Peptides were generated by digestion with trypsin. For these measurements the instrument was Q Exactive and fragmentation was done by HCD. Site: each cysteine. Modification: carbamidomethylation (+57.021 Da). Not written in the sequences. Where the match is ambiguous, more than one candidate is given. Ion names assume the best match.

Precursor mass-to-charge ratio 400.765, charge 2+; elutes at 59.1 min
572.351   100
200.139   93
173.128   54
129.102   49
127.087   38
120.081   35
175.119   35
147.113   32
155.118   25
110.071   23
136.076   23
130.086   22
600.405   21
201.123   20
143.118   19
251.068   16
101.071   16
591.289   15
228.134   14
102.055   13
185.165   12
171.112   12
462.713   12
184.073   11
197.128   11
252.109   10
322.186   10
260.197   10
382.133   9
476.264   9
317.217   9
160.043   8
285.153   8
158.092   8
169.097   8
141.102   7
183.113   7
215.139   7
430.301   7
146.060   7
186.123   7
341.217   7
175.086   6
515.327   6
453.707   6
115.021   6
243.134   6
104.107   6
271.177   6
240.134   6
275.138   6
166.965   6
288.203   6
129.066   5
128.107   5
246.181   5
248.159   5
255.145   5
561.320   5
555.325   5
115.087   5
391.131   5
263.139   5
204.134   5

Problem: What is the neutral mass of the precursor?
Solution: Using (m/z − 1.00728) × 2, the mass is 799.515 Da.

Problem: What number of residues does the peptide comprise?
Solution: 8 amino acid residues.

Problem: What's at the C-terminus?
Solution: K = lysine.

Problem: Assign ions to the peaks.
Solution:
  129.102 y1-18
  130.086 y1-17
  147.113 y1
  173.128 a2
  183.113 b2-18
  201.123 b2
  260.197 y2
  317.217 y3
  430.301 y4
  600.405 y6

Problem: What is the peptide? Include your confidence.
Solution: TVAVLGIK (0.99)

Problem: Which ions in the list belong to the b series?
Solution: b2.

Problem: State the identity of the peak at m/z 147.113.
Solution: Ion: y1. m/z: 147.113. Corresponds to the last residue (K), charge 1+.

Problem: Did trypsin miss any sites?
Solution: Missed cleavages: none.